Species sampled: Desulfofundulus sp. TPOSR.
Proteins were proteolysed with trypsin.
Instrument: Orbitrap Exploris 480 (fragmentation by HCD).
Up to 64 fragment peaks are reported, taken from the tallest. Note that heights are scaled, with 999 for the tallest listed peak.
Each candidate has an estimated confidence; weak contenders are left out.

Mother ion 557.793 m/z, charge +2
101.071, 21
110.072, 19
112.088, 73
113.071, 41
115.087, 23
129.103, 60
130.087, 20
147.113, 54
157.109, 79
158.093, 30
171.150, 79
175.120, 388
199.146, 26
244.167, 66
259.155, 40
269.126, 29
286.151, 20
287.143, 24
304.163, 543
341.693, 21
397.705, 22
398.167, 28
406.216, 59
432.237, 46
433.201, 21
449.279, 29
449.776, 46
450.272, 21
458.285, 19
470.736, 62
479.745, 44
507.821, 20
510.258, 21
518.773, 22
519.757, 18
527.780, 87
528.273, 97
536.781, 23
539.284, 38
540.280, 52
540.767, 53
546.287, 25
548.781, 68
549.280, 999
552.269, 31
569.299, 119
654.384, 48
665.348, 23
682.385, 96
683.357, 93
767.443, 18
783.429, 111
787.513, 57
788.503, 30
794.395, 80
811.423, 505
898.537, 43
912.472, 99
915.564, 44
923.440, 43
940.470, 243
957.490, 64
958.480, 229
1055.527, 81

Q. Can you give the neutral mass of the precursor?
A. 1113.571 Da, which is the difference m/z − 1.00728 multiplied by 2.

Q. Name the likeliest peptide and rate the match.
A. RFQHIEER
Est. probability: 0.98

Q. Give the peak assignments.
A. 549.280 -> precursor-17^2, 304.163 -> y2, 811.423 -> b6, 175.120 -> y1, 940.470 -> b7, 958.480 -> y7, 569.299 -> b4, 783.429 -> a6, 912.472 -> a7, 528.273 -> y4-18, 682.385 -> b5, 683.357 -> y5, 794.395 -> b6-17, 157.109 -> y1-18, 112.088 -> imm. R-17, 548.781 -> precursor-18^2, 470.736 -> b7^2, 406.216 -> b6^2, 654.384 -> a5, 432.237 -> b3, 479.745 -> y7^2, 923.440 -> b7-17, 552.269 -> b4-17, 158.093 -> y1-17, 546.287 -> y4, 665.348 -> b5-17, 397.705 -> b6-17^2, 433.201 -> y3, 341.693 -> b5^2, 101.071 -> imm. Q, 286.151 -> y2-18, 110.072 -> imm. H

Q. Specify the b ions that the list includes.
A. b3, b4, b5, b6 and b7.

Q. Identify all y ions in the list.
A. y1, y2, y3, y4, y5 and y7.

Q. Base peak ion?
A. The peak at m/z 549.280 belongs to precursor-17^2, i.e. the whole peptide after loss of ammonia.